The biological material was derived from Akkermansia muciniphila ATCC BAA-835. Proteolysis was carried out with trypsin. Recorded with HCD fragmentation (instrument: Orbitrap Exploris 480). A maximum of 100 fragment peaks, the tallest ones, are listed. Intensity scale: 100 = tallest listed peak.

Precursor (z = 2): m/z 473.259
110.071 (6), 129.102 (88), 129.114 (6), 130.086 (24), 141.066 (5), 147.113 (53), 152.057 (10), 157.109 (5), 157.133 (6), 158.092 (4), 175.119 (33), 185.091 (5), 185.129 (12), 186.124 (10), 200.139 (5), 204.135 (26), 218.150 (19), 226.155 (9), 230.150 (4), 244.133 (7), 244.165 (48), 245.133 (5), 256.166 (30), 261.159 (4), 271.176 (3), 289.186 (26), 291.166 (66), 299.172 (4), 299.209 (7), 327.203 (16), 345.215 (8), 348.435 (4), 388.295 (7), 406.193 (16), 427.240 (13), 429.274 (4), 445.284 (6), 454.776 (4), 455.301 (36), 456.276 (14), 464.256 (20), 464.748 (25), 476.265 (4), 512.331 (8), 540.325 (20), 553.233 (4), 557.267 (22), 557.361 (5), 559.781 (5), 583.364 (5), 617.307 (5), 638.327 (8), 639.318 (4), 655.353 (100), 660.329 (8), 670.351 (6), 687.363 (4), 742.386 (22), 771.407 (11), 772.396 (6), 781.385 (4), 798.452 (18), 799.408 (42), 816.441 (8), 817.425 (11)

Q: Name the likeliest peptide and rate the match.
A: RQAAIDSGK - confident

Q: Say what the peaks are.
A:
y1: 147.11
y2: 204.14
y3: 291.17
y4: 406.19
b4: 427.24
b5: 540.33
b6: 655.35
b7: 742.39
b8: 799.41
y1-H2O: 129.10
y1-NH3: 130.09
y2-H2O: 186.12
b6-NH3: 638.33
a1: 129.11
a5: 512.33
a8: 771.41
p-H2O^2+: 464.26
p-NH3^2+: 464.75
internal AI-CO: 157.13
internal AI: 185.13
internal AAI: 256.17